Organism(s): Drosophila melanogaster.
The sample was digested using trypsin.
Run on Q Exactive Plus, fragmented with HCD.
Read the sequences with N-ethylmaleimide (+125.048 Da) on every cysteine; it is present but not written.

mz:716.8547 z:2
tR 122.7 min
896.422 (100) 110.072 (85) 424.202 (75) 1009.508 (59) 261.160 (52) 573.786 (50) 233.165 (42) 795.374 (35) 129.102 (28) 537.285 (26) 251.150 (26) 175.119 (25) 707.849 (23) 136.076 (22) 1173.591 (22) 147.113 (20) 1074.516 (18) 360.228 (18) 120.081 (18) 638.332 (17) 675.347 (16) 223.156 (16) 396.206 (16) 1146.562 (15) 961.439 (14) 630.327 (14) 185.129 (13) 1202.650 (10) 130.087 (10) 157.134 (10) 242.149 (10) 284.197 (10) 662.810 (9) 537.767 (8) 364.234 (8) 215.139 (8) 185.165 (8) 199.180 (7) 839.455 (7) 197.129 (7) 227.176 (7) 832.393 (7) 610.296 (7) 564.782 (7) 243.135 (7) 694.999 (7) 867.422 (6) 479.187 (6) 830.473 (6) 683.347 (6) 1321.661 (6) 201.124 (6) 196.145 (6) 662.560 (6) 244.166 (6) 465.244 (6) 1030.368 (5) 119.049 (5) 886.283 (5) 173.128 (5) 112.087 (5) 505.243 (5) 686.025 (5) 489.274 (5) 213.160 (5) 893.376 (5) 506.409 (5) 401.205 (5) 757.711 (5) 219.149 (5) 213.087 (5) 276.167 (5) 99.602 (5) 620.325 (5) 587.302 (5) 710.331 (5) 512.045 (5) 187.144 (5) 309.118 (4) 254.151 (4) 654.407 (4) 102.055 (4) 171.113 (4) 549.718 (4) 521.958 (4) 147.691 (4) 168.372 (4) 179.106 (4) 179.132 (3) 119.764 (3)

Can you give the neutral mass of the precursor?
Neutral mass: 1431.695 Da; formula: (m/z − 1.00728) × 2.

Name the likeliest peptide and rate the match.
#1 (+42.01)-MLHLTGQSYNAR (confidence 99%)

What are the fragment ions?
896.422 [y(8)], 110.072 [H immonium], 424.202 [b(3)], 1009.508 [y(9)], 573.786 [y(10)^2], 795.374 [y(7)], 537.285 [b(4)], 251.150 [int LH], 175.119 [y(1)], 707.849 [p-H2O^2], 136.076 [Y immonium], 638.332 [b(5)], 223.156 [int LH-CO], 396.206 [a(3)], 1146.562 [y(10)], 630.327 [y(11)^2], 364.234 [int LHL], 215.139 [int LT], 197.129 [int LT-H2O], 610.296 [y(5)], 564.782 [y(10)-H2O^2], 112.087 [R-NH3 immonium], 620.325 [b(5)-H2O], 187.144 [int LT-CO]
Probably mixed in: IFVLEETHGFNK/2 at m/z 717.38, with 147.113 [y(1)], 261.160 [b(2)], 360.228 [b(3)], 465.244 [y(4)], 832.393 [y(7)], 961.439 [y(8)], 1074.516 [y(9)], 1173.591 [b(10)]